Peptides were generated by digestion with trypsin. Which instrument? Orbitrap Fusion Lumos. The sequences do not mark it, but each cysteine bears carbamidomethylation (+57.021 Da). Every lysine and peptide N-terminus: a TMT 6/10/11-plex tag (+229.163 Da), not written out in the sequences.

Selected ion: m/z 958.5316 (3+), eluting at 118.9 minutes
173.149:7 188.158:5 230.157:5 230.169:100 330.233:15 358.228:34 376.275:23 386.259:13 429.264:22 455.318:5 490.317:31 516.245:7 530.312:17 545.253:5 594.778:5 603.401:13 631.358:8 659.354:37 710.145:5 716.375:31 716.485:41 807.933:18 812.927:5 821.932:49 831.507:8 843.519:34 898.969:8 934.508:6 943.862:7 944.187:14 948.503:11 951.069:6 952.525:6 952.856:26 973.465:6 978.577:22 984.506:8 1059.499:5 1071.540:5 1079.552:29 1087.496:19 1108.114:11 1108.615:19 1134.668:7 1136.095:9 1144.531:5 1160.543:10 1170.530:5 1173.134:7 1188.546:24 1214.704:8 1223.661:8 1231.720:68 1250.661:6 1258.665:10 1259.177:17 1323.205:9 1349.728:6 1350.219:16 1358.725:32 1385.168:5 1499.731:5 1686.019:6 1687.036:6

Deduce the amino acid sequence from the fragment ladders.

The precursor ion (m/z 958.5316, charge 3+) has a neutral mass of 2872.573 Da.

y ions read from the C-terminal end; the starting point is water plus a proton (19.018):
y1 376.275: +357.257 = K(+229.16)
y2 490.317: +114.042 = N
y3 603.401: +113.084 = L/I
y4 716.485: +113.084 = L/I
y5 831.507: +115.022 = D
y6 978.577: +147.070 = F
y(n) 1134.668: +156.091 = possibly R, or G + V
y(n) 1231.720: +97.052 = P
y(n) 1686.019: +454.299 = possibly K(+229.16) + P
Last y -> MH+ (whole peptide): 1187.56 = an unresolved gap

Stepping through the b ions from the N-terminus, beginning from a proton (1.007):
b1 358.228: +357.221 = Q with the terminal +229.16
b2 429.264: +71.036 = A
b3 530.312: +101.048 = T
b4 659.354: +129.042 = E
b5 716.375: +57.021 = G
b7 973.465: +257.090 = possibly C(+57.02) + P, or E + Q
b8 1087.496: +114.031 = N
b9 1188.546: +101.050 = T

Result: QATEG[gap 257.090]NT[gap 454.299]P[gap 156.091]FDLLNK, incomplete where a mass is shown. I and L are not distinguished.

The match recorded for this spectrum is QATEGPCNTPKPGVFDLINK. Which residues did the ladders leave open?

257.090 = PC(+57.02) (calculated 257.083)
454.299 = PK(+229.16) (calculated 454.311)
156.091 = GV (calculated 156.090)
Peptide mass: 2872.573 Da (calculated).

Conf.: 0.99
Matched peaks: whole tag at 230.169, a1 at 330.233, b1 at 358.228, y1 at 376.275, b2 at 429.264, internal PK at 455.318, y2 at 490.317, internal PGVFD at 516.245, b3 at 530.312, y3 at 603.401, a4 at 631.358, b4 at 659.354, b5 at 716.375, y4 at 716.485, b11-H2O^2 at 812.927, b11^2 at 821.932, y5 at 831.507, y11^2 at 843.519, b13^2 at 898.969, b14^2 at 948.503, y13^2 at 951.069, parent-H2O^3 at 952.525, parent-NH3^3 at 952.856, b7 at 973.465, y6 at 978.577, a8 at 1059.499, b16^2 at 1079.552, b8 at 1087.496, y16^2 at 1108.114, y16^2 iso1 at 1108.615, y8 at 1134.668, b17^2 at 1136.095, b9-H2O at 1170.530, b9 at 1188.546, y9-NH3 at 1214.704, y9 at 1231.720, y11 at 1686.019, y11 iso1 at 1687.036